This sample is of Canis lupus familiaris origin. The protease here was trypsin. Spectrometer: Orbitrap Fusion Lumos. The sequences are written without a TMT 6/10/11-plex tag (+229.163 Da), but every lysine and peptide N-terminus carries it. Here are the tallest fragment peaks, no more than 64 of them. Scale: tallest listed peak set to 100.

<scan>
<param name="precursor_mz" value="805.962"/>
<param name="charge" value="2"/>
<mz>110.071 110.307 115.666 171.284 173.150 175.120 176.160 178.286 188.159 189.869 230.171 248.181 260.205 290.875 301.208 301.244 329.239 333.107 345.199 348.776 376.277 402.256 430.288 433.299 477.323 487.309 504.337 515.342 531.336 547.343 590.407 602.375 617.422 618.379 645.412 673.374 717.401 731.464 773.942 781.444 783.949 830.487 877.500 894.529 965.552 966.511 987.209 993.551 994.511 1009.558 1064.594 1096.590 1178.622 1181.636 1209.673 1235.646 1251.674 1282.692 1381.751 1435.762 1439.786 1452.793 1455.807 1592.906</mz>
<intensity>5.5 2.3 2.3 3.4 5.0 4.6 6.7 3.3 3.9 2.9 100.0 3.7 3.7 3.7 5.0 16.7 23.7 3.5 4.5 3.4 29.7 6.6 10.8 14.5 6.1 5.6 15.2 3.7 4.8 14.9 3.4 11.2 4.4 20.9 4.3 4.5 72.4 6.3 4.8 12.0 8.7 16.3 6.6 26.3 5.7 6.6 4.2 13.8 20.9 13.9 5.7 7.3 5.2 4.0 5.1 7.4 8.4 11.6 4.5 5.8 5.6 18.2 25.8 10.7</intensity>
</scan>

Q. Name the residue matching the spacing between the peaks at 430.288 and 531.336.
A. The residue mass of threonine (T) is 101.048, which matches the gap of 101.048.

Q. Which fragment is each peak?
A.
mz,ion
230.17,cleaved tag
717.40,b5
376.28,y1
894.53,y6
329.24,b1
618.38,y4
301.24,a1
830.49,b6
547.34,y3
433.30,y2
1009.56,y7
993.55,b7
781.44,y5
1282.69,y10
602.38,b4
430.29,b2
1235.65,b10
877.50,y6-17
965.55,a7
1064.59,b8
1178.62,b9
531.34,b3
1181.64,y9

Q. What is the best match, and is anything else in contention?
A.
1. VTTADLYANGK (confidence 99%)